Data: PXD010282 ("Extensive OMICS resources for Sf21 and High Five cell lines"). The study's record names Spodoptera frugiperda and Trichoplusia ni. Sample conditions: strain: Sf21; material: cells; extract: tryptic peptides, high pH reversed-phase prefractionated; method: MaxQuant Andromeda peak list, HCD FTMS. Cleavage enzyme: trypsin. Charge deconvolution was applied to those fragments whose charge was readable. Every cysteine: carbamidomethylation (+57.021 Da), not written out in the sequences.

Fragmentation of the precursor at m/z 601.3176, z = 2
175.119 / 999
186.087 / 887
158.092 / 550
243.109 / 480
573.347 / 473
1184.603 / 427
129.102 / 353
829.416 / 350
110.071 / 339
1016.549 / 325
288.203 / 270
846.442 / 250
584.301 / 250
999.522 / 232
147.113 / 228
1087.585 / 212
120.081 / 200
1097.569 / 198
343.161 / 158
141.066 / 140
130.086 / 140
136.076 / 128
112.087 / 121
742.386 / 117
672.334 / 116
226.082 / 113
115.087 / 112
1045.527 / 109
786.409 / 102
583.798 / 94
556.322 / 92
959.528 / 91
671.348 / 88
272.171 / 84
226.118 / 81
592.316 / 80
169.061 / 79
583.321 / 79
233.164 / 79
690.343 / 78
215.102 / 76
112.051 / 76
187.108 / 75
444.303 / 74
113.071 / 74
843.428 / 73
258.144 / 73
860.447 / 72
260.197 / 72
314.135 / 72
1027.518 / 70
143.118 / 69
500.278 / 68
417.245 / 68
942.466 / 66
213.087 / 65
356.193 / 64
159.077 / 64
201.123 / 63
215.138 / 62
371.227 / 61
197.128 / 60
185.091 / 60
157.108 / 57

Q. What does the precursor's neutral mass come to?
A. Neutral mass = 2 × (m/z − 1.00728) = 1200.621 Da.

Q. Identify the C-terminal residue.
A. Arginine, written R.

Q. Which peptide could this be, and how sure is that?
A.
1) NAGLSADELRR [near certain, 99%]

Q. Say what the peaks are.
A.
immonium R-NH3: 112.087
int(SA-H2O): 141.066
y1-H2O: 157.108
a2: 158.092
int(SA): 159.077
b2-NH3: 169.061
y1: 175.119
b2: 186.087
int(LS): 201.123
b3-NH3: 226.082
b3: 243.109
int(GLS): 258.144
b4: 356.193
y3: 444.303
y4-NH3: 556.322
y4: 573.347
p-H2O++: 592.316
y5-NH3: 671.348
y6-NH3: 742.386
y7-NH3: 829.416
y7: 846.442
y8: 959.528
y9-NH3: 999.522
y9: 1016.549
b10: 1027.518
y10: 1087.585

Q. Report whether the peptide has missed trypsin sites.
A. Missed sites: 1, after R10.

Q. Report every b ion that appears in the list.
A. b2, b3, b4 and b10.